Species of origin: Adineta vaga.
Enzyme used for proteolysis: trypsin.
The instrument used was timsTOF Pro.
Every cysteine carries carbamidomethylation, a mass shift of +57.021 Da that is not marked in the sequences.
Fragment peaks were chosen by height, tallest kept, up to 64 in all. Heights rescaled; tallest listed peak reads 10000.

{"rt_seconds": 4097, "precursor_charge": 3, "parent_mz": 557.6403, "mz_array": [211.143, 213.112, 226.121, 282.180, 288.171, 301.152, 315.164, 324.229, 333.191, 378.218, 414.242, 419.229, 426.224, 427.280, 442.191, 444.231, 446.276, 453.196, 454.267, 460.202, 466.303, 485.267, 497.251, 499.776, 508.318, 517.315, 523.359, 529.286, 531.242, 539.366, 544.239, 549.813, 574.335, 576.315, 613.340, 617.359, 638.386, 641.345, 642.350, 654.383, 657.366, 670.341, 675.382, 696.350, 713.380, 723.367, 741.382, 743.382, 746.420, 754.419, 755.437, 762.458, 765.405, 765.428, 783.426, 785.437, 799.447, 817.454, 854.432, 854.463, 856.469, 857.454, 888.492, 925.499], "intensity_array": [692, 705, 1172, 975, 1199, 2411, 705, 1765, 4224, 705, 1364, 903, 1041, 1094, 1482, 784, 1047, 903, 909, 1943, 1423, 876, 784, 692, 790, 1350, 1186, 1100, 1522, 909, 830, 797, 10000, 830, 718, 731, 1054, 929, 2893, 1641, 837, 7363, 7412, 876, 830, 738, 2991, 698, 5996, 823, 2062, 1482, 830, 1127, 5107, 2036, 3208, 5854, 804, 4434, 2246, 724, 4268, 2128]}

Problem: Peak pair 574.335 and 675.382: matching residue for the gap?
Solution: The difference is 101.047, which corresponds to threonine (T), residue mass 101.048.

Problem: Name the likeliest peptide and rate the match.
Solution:
#1 TDN[+0.9840]KPLLAAATGAIWK | very likely

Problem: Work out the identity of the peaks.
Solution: [(211.143, "internal-PL"), (301.152, "internal-AATG"), (315.164, "internal-AAAT"), (324.229, "internal-PLL"), (333.191, "y2"), (442.191, "b4-H2O"), (446.276, "y3"), (454.267, "internal-N[+0.9840]KPL"), (460.202, "b4"), (466.303, "internal-PLLAA"), (517.315, "y4"), (574.335, "y5"), (642.350, "a6"), (657.366, "y6-H2O"), (670.341, "b6"), (675.382, "y6"), (746.420, "y7"), (783.426, "b7"), (785.437, "y15²⁺"), (799.447, "y8-H2O"), (817.454, "y8"), (854.463, "b8"), (888.492, "y9"), (925.499, "b9")]

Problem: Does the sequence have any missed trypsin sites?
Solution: None present.